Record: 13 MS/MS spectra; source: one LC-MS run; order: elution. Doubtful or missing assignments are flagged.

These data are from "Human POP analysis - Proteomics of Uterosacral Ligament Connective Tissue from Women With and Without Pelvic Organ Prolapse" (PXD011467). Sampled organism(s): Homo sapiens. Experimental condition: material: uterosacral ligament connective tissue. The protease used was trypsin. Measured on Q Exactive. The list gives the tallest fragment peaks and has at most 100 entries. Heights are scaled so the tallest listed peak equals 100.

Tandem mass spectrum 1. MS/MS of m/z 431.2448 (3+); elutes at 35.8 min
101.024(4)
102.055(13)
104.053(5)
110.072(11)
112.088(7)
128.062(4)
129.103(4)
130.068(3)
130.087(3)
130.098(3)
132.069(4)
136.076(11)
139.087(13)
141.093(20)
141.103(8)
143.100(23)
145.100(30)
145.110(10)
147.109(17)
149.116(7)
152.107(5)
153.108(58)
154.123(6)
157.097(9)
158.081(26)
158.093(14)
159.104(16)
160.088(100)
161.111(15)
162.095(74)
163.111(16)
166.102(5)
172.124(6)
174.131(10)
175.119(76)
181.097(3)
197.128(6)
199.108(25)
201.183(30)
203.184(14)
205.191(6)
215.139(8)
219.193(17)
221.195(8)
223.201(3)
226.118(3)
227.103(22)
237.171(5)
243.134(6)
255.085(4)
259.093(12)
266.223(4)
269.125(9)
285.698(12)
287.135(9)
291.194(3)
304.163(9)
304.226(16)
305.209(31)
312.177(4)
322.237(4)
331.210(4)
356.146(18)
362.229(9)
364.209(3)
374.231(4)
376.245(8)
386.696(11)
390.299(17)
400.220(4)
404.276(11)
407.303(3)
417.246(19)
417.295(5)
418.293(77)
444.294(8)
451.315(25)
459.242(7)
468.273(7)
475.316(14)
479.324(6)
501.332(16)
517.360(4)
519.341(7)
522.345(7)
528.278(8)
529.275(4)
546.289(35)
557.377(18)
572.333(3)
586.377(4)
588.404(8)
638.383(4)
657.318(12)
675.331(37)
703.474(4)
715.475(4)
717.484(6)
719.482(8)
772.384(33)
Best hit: [+304.2054]-LTPEEIER picked at isotope +1 (almost certain, 99%)
Matched peaks: 175.119 [y1], 304.163 [y2], 417.246 [y3], 546.289 [y4], 675.331 [y5], 772.384 [y6], 386.696 [y6++], 418.293 [b1], 519.341 [b2], 158.093 [y1-NH3], 287.135 [y2-NH3], 400.220 [y3-NH3], 528.278 [y4-H2O], 657.318 [y5-H2O], 501.332 [b2-H2O], 390.299 [a1], 588.404 [a3], 356.146 [PEE internal], 102.055 [immonium E], 112.088 [immonium R-NH3]

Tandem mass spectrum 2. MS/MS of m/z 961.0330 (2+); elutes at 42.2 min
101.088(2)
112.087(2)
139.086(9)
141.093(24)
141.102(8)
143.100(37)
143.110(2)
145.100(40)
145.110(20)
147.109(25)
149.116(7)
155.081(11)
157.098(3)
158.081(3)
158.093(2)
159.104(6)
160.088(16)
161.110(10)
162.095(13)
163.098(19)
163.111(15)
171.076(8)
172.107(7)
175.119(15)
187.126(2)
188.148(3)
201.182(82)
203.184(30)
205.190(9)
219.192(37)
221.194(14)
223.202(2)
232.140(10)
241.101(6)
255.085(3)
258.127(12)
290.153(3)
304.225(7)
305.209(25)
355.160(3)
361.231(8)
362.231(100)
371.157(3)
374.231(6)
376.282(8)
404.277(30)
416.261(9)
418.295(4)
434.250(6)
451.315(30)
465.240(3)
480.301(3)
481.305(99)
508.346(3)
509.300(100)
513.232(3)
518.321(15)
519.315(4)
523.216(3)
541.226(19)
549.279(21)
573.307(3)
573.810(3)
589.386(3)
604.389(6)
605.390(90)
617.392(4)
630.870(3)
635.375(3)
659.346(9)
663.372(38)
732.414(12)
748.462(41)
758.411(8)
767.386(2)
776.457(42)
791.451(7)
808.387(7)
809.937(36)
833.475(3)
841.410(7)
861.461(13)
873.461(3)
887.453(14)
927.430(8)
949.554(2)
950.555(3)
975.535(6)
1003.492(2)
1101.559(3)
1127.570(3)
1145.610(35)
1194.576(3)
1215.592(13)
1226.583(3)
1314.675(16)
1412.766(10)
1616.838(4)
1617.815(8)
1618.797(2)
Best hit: [+304.2054]-GFPGLP[+15.9949]GPSGEPGK[+304.2054] (more likely than not, 75%) or anything else (less likely, 25%)
Matched peaks: 451.315 [y1], 605.390 [y3], 791.451 [y5], 975.535 [y7], 1145.610 [y9], 573.307 [y9++], 1412.766 [y12], 362.231 [b1], 509.300 [b2], 663.372 [b4], 776.457 [b5], 861.461 [y6-NH3], 481.305 [a2], 635.375 [a4], 748.462 [a5], 355.160 [P[+15.9949]GPS internal], 371.157 [PSGE internal], 541.226 [P[+15.9949]GPSGE internal], 305.209 [intact tag], 573.810 [y9++ M+1]

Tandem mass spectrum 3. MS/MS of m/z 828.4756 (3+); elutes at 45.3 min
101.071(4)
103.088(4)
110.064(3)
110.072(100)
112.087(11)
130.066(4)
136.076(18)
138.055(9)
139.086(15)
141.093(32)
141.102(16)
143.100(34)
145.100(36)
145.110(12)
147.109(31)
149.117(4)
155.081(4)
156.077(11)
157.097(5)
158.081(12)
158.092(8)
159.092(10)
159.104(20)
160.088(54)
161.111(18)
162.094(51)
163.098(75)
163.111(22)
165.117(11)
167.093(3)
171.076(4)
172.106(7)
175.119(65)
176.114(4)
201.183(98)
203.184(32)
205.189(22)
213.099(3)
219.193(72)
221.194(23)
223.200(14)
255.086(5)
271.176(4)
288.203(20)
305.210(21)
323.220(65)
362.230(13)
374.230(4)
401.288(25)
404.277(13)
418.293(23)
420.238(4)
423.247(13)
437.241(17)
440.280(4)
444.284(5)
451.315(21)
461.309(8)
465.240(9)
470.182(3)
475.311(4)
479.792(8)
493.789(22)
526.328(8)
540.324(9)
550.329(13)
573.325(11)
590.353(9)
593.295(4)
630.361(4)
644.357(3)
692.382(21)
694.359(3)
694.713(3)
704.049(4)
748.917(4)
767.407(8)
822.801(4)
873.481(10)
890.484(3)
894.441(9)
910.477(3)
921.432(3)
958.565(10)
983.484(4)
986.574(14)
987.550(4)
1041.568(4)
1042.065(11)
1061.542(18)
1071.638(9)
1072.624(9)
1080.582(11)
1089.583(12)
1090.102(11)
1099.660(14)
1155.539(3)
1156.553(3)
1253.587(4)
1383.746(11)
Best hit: [+304.2054]-LGWDPK[+304.2054]PGEGHLDALLR picked at isotope +1 (less likely, 30%) or anything else (more likely than not, 70%)
Matched peaks: 175.119 [y1], 288.203 [y2], 401.288 [y3], 1080.582 [y10], 418.293 [b1], 475.311 [b2], 873.481 [b5], 1041.568 [b14++], 158.092 [y1-NH3], 271.176 [y2-NH3], 1089.583 [b15-NH3++], 110.072 [immonium H], 112.087 [immonium R-NH3], 159.092 [immonium W], 1042.065 [b14++ M+1]

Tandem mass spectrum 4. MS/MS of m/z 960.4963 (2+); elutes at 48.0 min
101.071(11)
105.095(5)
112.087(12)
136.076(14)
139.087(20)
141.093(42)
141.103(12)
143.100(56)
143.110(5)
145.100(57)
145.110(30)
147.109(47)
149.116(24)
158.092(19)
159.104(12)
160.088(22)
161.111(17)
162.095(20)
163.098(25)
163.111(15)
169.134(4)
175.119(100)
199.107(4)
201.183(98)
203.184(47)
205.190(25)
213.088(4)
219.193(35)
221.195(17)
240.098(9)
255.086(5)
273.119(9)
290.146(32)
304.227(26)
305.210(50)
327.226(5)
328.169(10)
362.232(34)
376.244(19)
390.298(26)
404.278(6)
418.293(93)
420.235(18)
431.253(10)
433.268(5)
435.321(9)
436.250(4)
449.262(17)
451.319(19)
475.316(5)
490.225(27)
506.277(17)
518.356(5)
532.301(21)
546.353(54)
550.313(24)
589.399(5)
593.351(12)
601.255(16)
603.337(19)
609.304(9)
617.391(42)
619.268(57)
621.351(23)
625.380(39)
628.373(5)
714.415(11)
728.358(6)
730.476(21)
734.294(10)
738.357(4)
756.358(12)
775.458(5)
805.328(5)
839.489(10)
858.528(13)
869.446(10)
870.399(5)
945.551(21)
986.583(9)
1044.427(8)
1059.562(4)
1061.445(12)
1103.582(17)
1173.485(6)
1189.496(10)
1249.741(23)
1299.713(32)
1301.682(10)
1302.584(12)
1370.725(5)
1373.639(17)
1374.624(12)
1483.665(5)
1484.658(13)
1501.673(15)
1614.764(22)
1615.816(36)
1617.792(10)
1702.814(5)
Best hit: [+304.2054]-IQALQQQADEAEDR picked at isotope +1 (almost certain, 99%)
Matched peaks: 175.119 [y1], 290.146 [y2], 490.225 [y4], 619.268 [y5], 734.294 [y6], 805.328 [y7], 1061.445 [y9], 1189.496 [y10], 1302.584 [y11], 1373.639 [y12], 1501.673 [y13], 418.293 [b1], 546.353 [b2], 617.391 [b3], 730.476 [b4], 858.528 [b5], 986.583 [b6], 158.092 [y1-NH3], 273.119 [y2-NH3], 601.255 [y5-H2O], 1044.427 [y9-NH3], 1483.665 [y13-H2O], 1484.658 [y13-NH3], 390.298 [a1], 518.356 [a2], 589.399 [a3], 101.071 [immonium Q], 112.087 [immonium R-NH3], 305.210 [intact tag]

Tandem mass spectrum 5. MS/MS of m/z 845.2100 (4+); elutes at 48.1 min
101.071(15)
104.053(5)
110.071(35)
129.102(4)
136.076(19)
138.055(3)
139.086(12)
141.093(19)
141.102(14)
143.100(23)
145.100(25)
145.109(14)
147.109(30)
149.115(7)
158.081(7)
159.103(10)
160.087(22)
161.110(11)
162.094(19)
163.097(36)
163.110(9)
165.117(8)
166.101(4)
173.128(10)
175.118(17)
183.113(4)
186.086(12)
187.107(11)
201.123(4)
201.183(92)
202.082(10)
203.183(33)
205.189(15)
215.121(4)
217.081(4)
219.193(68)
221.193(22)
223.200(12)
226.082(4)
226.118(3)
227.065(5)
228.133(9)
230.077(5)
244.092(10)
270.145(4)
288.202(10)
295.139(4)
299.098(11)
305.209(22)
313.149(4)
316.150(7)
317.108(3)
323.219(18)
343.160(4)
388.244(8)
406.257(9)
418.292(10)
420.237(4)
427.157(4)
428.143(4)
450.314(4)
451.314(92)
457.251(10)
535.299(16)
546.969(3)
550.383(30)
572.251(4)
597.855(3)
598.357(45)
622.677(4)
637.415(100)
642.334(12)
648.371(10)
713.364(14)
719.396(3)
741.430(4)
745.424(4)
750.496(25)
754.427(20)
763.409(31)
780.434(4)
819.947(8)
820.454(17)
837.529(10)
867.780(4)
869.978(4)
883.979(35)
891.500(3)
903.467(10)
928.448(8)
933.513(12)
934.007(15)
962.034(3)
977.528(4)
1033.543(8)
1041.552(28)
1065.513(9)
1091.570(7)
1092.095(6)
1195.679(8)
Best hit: [+304.2054]-TEIDK[+304.2054]PSQMQVTDVQDNSISVK[+304.2054] picked at isotope +3 (more likely than not, 80%) or [+304.2054]-TEIDK[+304.2054]PSQMQVTDVQDN[+0.9840]SISVK[+304.2054] picked at isotope +2 (less likely, 10%)
Matched peaks for the leading candidate: 451.314 [y1], 550.383 [y2], 637.415 [y3], 750.496 [y4], 837.529 [y5], 406.257 [b1], 535.299 [b2], 763.409 [b4], 598.357 [b5++], 754.427 [b8++], 819.947 [b9++], 883.979 [b10++], 933.513 [b11++], 1041.552 [b13++], 745.424 [b8-H2O++], 295.139 [PSQ-H2O internal], 299.098 [DNS-H2O internal], 313.149 [PSQ internal], 316.150 [VTD internal], 317.108 [DNS internal], 343.160 [DVQ internal], 101.071 [immonium Q], 104.053 [immonium M], 305.209 [intact tag], 820.454 [b9++ M+1], 934.007 [b11++ M+1]

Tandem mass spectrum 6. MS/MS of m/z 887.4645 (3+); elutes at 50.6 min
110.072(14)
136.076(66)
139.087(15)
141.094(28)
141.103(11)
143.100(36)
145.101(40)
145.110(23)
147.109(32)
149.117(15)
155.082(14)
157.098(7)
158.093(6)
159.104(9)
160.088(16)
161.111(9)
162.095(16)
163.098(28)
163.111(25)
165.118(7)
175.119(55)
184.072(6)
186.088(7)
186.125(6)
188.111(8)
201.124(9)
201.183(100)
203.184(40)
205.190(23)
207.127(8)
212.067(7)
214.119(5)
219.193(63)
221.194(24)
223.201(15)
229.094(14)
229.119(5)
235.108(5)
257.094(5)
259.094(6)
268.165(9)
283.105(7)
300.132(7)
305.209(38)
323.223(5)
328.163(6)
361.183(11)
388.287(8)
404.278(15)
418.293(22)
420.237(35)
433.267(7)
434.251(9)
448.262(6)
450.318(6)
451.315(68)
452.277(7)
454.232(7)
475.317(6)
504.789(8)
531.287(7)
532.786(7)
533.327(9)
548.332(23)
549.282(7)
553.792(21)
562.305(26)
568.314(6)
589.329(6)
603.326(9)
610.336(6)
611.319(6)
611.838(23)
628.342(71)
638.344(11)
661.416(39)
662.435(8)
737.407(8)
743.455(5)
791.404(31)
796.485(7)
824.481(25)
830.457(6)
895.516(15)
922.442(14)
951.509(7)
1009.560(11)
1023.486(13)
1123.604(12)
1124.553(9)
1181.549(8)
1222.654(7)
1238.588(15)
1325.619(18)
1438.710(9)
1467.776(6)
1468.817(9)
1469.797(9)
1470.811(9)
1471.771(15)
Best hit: K[+304.2054]DLYANNVLSGGTTMYPGIADR (highly likely, 85%) or [+304.2054]-KDLYANNVLSGGTTMYPGIADR (less likely, 5%)
Matched peaks for the leading candidate: 175.119 [y1], 361.183 [y3], 531.287 [y5], 628.342 [y6], 791.404 [y7], 922.442 [y8], 1023.486 [y9], 1181.549 [y11], 1238.588 [y12], 1325.619 [y13], 1438.710 [y14], 548.332 [b2], 661.416 [b3], 824.481 [b4], 895.516 [b5], 448.262 [b5++], 1009.560 [b6], 1123.604 [b7], 562.305 [b7++], 611.838 [b8++], 158.093 [y1-NH3], 610.336 [y6-H2O], 611.319 [y6-NH3], 553.792 [b7-NH3++], 603.326 [b8-NH3++], 796.485 [a4], 268.165 [PGI internal], 300.132 [ANN internal], 328.163 [NNV internal], 454.232 [PGIAD internal], 136.076 [immonium Y]

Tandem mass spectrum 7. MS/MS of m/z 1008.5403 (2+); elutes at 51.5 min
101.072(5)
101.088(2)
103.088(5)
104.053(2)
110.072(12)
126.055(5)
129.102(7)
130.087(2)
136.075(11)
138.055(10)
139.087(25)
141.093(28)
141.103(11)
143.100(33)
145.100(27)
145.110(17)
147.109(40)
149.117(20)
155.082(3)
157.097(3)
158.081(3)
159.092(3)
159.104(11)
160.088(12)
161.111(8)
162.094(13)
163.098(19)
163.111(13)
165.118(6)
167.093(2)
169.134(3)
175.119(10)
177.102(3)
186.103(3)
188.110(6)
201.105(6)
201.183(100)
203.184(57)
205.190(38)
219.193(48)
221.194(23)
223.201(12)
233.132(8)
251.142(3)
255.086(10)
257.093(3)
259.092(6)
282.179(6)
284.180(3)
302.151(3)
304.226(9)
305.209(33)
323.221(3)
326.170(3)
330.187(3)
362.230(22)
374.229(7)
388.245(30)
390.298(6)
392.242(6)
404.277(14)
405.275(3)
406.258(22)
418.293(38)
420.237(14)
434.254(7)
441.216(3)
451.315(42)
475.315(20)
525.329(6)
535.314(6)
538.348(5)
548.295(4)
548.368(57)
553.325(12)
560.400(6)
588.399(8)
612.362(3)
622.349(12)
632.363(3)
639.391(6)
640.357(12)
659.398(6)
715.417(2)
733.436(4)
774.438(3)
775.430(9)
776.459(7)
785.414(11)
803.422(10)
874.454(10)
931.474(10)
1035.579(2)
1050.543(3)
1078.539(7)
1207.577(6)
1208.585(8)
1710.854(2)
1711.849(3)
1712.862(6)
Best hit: [+304.2054]-TFSYAGFEMQPK[+304.2054] picked at isotope +2 (highly likely, 90%)
Matched peaks: 451.315 [y1], 548.368 [y2], 406.258 [b1], 553.325 [b2], 640.357 [b3], 803.422 [b4], 874.454 [b5], 931.474 [b6], 1078.539 [b7], 1207.577 [b8], 659.398 [y3-NH3], 535.314 [b2-H2O], 622.349 [b3-H2O], 785.414 [b4-H2O], 525.329 [a2], 612.362 [a3], 1050.543 [a7], 101.072 [immonium Q], 104.053 [immonium M], 136.075 [immonium Y], 305.209 [intact tag], 1208.585 [b8 M+1]

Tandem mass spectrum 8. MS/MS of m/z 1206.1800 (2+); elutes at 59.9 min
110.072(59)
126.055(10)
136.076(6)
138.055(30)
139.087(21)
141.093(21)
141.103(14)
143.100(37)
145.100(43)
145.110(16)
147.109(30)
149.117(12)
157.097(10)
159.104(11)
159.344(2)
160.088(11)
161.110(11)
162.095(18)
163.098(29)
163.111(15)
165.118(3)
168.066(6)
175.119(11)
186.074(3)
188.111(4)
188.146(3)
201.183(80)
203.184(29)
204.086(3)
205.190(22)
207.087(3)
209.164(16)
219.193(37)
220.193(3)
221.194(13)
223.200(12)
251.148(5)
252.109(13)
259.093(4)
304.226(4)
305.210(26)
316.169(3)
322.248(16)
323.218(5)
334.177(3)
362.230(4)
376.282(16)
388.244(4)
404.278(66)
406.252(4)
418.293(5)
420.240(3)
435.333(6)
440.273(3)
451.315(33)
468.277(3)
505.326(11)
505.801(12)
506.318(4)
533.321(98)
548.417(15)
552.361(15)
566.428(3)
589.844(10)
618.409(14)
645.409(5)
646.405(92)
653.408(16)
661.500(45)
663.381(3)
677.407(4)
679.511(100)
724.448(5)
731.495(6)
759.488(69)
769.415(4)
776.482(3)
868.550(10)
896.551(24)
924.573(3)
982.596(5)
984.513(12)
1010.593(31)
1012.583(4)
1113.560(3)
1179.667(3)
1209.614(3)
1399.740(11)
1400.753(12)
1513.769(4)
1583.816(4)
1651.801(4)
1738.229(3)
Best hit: [+304.2054]-VELLHNPAFC[+57.0215]SLATTK[+304.2054] picked at isotope +2 (almost certain, 99%)
Matched peaks: 451.315 [y1], 552.361 [y2], 653.408 [y3], 724.448 [y4], 924.573 [y6], 1399.740 [y10], 1513.769 [y11], 404.278 [b1], 533.321 [b2], 646.405 [b3], 759.488 [b4], 896.551 [b5], 1010.593 [b6], 589.844 [b8++], 663.381 [b9++], 376.282 [a1], 505.326 [a2], 618.409 [a3], 731.495 [a4], 868.550 [a5], 982.596 [a6], 110.072 [immonium H], 305.210 [intact tag], 1400.753 [y10 M+1]

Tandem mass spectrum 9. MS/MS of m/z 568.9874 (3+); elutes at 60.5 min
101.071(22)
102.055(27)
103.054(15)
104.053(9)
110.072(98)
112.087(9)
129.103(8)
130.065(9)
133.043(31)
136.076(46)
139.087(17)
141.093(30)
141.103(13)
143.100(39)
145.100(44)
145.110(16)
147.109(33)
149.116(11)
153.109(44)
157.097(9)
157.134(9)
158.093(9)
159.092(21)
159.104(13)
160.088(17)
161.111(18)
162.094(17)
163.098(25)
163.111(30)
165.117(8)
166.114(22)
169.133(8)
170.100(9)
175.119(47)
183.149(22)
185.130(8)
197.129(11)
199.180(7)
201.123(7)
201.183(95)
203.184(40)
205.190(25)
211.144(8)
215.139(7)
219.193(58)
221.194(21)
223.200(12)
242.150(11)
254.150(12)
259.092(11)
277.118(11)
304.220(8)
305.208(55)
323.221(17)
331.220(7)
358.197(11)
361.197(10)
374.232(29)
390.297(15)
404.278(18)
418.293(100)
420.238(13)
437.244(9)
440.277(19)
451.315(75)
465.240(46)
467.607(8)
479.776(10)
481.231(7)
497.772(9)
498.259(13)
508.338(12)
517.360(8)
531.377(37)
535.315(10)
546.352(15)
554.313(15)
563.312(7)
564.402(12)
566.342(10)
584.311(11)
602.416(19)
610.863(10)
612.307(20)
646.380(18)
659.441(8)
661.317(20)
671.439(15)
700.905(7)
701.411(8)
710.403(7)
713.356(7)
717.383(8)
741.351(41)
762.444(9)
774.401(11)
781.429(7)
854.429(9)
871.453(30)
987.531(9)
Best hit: [+304.2054]-ILAC[+57.0215]APLYHWR picked at isotope +1 (highly likely, 90%)
Matched peaks: 175.119 [y1], 361.197 [y2], 498.259 [y3], 661.317 [y4], 774.401 [y5], 871.453 [y6], 418.293 [b1], 531.377 [b2], 602.416 [b3], 762.444 [b4], 158.093 [y1-NH3], 481.231 [y3-NH3], 854.429 [y6-NH3], 390.297 [a1], 110.072 [immonium H], 112.087 [immonium R-NH3], 133.043 [immonium C(cam)], 136.076 [immonium Y], 159.092 [immonium W], 305.208 [intact tag]

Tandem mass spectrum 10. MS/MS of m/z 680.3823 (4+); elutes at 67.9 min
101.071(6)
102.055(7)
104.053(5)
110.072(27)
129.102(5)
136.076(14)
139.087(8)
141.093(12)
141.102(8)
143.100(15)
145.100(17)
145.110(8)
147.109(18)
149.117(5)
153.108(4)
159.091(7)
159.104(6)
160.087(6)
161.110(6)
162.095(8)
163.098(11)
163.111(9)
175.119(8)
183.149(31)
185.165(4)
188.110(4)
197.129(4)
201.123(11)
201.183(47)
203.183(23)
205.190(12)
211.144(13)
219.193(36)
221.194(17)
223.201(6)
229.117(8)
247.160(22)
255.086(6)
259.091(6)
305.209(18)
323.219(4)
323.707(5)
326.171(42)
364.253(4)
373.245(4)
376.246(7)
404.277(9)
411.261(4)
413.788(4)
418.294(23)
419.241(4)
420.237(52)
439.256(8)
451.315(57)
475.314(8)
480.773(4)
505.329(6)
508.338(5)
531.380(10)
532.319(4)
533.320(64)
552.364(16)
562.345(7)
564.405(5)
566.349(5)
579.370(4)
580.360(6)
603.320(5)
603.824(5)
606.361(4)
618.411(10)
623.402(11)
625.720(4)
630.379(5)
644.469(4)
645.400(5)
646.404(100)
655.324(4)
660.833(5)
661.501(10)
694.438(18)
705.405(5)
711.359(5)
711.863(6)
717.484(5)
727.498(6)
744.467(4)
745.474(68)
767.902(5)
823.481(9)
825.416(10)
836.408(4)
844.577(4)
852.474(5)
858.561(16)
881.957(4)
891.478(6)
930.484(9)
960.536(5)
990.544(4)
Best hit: [+304.2054]-DILVLPLDLTDTGSHEAATK[+304.2054] picked at isotope +1 (almost certain, 99%)
Matched peaks: 451.315 [y1], 552.364 [y2], 623.402 [y3], 694.438 [y4], 823.481 [y5], 960.536 [y6], 480.773 [y6++], 603.320 [y9++], 660.833 [y10++], 711.359 [y11++], 767.902 [y12++], 825.416 [y13++], 881.957 [y14++], 930.484 [y15++], 420.237 [b1], 533.320 [b2], 646.404 [b3], 745.474 [b4], 858.561 [b5], 505.329 [a2], 618.411 [a3], 717.484 [a4], 183.149 [LP-CO internal], 201.123 [LD-CO internal], 211.144 [LP internal], 229.117 [LD internal], 326.171 [PLD internal], 439.256 [LPLD internal], 655.324 [PLDLTD internal], 102.055 [immonium E], 110.072 [immonium H], 603.824 [y9++ M+1], 711.863 [y11++ M+1]

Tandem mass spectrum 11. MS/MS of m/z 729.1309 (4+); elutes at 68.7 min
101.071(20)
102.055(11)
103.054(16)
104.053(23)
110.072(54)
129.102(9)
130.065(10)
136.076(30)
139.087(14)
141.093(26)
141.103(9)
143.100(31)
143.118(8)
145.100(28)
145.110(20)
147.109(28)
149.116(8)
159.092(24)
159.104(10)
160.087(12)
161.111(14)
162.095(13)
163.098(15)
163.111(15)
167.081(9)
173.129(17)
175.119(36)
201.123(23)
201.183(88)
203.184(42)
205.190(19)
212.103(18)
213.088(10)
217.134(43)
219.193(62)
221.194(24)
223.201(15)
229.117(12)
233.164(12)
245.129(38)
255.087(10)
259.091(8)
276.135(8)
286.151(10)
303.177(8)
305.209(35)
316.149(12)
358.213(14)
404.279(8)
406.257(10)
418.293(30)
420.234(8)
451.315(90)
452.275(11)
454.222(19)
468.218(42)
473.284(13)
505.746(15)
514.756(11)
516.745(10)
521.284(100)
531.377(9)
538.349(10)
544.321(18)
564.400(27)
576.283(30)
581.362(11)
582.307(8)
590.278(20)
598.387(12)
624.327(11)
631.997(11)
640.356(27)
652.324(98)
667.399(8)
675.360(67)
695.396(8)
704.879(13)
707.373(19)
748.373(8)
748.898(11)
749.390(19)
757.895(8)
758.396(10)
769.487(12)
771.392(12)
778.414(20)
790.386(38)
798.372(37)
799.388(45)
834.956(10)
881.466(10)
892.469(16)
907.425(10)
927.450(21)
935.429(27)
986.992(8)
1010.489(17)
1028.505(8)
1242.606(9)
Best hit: [+304.2054]-TDMFQTVDLFEGK[+304.2054]DMAAVQR picked at isotope +3 (almost certain, 99%)
Matched peaks: 175.119 [y1], 303.177 [y2], 473.284 [y4], 544.321 [y5], 675.360 [y6], 790.386 [y7], 640.356 [y9++], 704.879 [y10++], 778.414 [y11++], 834.956 [y12++], 892.469 [y13++], 406.257 [b1], 521.284 [b2], 652.324 [b3], 799.388 [b4], 927.450 [b5], 1028.505 [b6], 1242.606 [b8], 286.151 [y2-NH3], 1010.489 [b6-H2O], 624.327 [a3], 316.149 [TVD internal], 101.071 [immonium Q], 102.055 [immonium E], 104.053 [immonium M]

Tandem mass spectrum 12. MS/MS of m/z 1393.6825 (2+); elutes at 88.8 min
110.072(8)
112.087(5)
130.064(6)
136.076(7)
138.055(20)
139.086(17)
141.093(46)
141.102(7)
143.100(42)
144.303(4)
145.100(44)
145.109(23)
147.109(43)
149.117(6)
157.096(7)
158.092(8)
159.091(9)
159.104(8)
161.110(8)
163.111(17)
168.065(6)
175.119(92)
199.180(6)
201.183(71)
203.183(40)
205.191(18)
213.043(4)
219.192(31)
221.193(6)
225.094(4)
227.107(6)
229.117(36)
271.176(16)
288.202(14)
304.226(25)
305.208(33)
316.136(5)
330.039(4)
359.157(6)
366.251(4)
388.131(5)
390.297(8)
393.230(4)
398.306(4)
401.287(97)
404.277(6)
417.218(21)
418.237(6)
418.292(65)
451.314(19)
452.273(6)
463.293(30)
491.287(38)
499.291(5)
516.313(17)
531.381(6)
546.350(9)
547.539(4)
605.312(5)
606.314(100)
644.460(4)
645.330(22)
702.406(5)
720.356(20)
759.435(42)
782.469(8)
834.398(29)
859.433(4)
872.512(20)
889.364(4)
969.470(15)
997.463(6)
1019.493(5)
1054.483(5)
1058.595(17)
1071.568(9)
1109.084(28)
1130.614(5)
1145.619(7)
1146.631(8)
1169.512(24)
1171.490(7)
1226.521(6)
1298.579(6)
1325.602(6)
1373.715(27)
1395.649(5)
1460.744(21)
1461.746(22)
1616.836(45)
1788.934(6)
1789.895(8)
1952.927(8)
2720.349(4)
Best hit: [+304.2054]-WDNNYGDGVSPMSWIGSVDILR picked at isotope +1 (almost certain, 99%)
Matched peaks: 175.119 [y1], 288.202 [y2], 401.287 [y3], 516.313 [y4], 702.406 [y6], 759.435 [y7], 872.512 [y8], 1058.595 [y9], 1145.619 [y10], 1373.715 [y12], 1460.744 [y13], 1616.836 [y15], 491.287 [b1], 606.314 [b2], 720.356 [b3], 834.398 [b4], 997.463 [b5], 1054.483 [b6], 1169.512 [b7], 1226.521 [b8], 1325.602 [b9], 158.092 [y1-NH3], 271.176 [y2-NH3], 499.291 [y4-NH3], 463.293 [a1], 969.470 [a5], 157.096 [GV internal], 229.117 [DI internal], 359.157 [DGVS internal], 112.087 [immonium R-NH3], 136.076 [immonium Y], 159.091 [immonium W], 305.208 [intact tag], 1146.631 [y10 M+1], 1461.746 [y13 M+1]

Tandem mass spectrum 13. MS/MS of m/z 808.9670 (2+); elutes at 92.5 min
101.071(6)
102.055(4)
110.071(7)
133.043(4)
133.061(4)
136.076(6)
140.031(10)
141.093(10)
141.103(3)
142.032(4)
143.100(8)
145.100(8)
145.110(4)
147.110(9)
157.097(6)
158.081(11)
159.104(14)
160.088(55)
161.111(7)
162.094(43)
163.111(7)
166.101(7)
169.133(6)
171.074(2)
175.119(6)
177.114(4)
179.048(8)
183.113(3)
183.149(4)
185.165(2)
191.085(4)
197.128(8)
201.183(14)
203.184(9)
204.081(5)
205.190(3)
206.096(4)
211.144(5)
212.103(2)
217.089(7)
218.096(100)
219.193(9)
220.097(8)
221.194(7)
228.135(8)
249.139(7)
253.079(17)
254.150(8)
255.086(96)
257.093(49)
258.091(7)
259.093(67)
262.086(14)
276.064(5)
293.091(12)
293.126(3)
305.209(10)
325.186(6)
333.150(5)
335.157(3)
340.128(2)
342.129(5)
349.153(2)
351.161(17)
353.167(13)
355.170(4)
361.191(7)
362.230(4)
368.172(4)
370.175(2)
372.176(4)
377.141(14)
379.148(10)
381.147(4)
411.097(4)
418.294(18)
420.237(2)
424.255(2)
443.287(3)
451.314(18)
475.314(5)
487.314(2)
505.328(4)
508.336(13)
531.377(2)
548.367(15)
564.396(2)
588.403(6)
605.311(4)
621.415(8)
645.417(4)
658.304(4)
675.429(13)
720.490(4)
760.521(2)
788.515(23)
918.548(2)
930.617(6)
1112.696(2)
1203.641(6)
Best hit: [+304.2054]-ISLGLPVGAVINC[+57.0215] (more likely than not, 70%) or anything else (less likely, 30%)
Matched peaks: 179.048 [y1], 293.091 [y2], 418.294 [b1], 505.328 [b2], 675.429 [b4], 788.515 [b5], 1112.696 [b9], 276.064 [y2-NH3], 487.314 [b2-H2O], 760.521 [a5], 133.043 [immonium C(cam)]